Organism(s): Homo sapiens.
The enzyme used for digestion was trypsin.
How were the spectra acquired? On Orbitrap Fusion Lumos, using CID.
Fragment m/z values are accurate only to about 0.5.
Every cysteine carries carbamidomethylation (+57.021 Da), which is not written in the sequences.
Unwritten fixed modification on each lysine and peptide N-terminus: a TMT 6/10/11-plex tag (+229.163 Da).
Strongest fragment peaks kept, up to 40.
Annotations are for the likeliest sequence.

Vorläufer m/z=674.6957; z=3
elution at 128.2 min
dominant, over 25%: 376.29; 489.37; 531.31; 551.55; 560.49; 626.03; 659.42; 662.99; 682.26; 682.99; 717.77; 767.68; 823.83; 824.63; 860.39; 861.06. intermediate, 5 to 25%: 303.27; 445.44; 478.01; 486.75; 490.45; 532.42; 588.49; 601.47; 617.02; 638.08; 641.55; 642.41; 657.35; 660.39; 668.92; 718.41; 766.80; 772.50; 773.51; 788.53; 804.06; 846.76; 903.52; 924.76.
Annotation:
mz,ion
303.27,y2 +QR
531.31,y4 +DI
659.42,y5 +Q
772.50,y6 +L
903.52,y7 +M
788.53,b6
560.49,b9(2+) +TTE
626.03,b10(2+) +M
682.26,b11(2+) +L
804.06,b13(2+) +QD
860.39,b14(2+) +I
924.76,b15(2+) +Q
642.41,y5-17
657.35,b5-18
551.55,b9-18(2+)
617.02,b10-18(2+)
668.92,parent-18(3+)
532.42,y4 isotope
660.39,y5 isotope
773.51,y6 isotope
Interpretation: SASSLITTEMLQDIQR
Confidence: very likely
Other candidates: none
Modifications: only the fixed ones
Formula: C82[13C]4H149N22[15N]O30S
Calculated mass: 2021.0666 Da
Precursor error: -0.7 ppm
Bonds covered: 8 of 15
Protein match: Protein NPAT (NPAT, Q14207)
Measured neutral mass: 2021.065 Da
Residues the ladder does not order: S1-I6, T7-E9